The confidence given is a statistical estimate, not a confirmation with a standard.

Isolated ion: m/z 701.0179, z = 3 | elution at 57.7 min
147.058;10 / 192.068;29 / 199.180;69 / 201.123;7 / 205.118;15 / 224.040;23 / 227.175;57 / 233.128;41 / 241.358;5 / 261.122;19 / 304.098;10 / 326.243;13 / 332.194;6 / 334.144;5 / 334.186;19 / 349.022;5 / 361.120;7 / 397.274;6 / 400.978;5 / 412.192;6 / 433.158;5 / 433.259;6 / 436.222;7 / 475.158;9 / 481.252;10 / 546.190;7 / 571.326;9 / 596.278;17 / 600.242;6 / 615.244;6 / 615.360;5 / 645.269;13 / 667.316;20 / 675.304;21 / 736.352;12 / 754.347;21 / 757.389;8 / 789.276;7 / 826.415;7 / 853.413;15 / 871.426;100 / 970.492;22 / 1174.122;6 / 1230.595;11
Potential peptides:
1. IIVAC(pam)EGNPYVPVHFDASV	confident, 99%
Modifications: propionamide on C5 | Molecular formula: C96H145N23O28S | Mass error: -1.5 ppm | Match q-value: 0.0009 | Residues the ladder does not order: E6-G7, P9-Y10, P12-V13, H14-A17, S18-V19
Peaks accounted for: y2 = 205.118, y6 = 675.304, y8++ = 436.222, y9 = 970.492, b2 = 227.175, b3 = 326.243, b4 = 397.274, b5 = 571.326, b7 = 757.389, b8 = 871.426, b11 = 1230.595, b8-H2O = 853.413, a2 = 199.180, PY-CO internal = 233.128, PY internal = 261.122, C(pam)E internal = 304.098, PVH internal = 334.186, C(pam)EGN internal = 475.158, PVHF internal = 481.252, PVHFD internal = 596.278, PVHFDA internal = 667.316

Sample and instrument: Sample source (organism): Mus musculus. Recorded for this sample: strain: NIH-3T3; material: fibroblast cells; treatment: retroviral transduction of ARHGAP36-LAP; time: 24 hours after transduction; medium: DMEM with 10% calf serum; extract: LAP tandem affinity purification (anti-GFP and S-protein beads), on-bead digest. Digestion: trypsin.